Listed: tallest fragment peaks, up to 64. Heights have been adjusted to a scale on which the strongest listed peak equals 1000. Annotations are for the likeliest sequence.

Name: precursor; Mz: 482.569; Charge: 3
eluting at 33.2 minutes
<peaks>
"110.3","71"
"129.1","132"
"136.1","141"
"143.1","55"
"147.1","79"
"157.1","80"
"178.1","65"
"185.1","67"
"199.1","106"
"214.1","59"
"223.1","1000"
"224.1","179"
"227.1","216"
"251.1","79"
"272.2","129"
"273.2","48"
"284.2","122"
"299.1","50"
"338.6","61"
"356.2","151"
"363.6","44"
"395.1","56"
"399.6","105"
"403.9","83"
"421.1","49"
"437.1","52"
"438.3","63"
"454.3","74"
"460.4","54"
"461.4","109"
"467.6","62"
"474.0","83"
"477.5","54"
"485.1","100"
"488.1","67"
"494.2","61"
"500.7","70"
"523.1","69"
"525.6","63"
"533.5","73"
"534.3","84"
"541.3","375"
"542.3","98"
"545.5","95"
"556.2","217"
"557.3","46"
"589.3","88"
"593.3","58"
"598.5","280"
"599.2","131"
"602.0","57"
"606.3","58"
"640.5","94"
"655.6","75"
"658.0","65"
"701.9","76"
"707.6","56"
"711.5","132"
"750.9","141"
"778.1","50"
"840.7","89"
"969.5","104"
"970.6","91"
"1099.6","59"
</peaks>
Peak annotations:
| m/z | ion |
|---|---|
| 129.1 | y1-H2O |
| 136.1 | imm Y |
| 147.1 | y1 |
| 199.1 | y3++ |
| 223.1 | a2 |
| 251.1 | b2 |
| 284.2 | y2 |
| 356.2 | y7++ |
| 399.6 | y11+++ |
| 403.9 | b7++ |
| 454.3 | y4 |
| 485.1 | y9++ |
| 541.3 | y5 |
| 542.3 | y5 isotope |
| 589.3 | b5-NH3 or y11-H2O++ |
| 598.5 | y11++ |
| 606.3 | b5 |
| 640.5 | y6 |
| 711.5 | y7 |
| 969.5 | y9 |
ID: SYPEEEAVSGIHK 99%
Mods: none; Chemical formula: C63H96N16O23; Calculated mass: 1444.6834 Da; Explained intensity: 49%; Cleavages seen: 10 of 12; Observed mass: 1444.685 Da; Residues the ladder does not order: S1-Y2, P3-E4

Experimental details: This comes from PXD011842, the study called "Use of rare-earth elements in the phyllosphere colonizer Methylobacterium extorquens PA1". The biological material was derived from Methylorubrum extorquens PA1. Experimental condition: strain: PA1; material: bacterial cells. The sample was digested using trypsin. Instrument used: Orbitrap Fusion. Fragmentation used: HCD. Expect fragment mass errors of up to 0.5 m/z.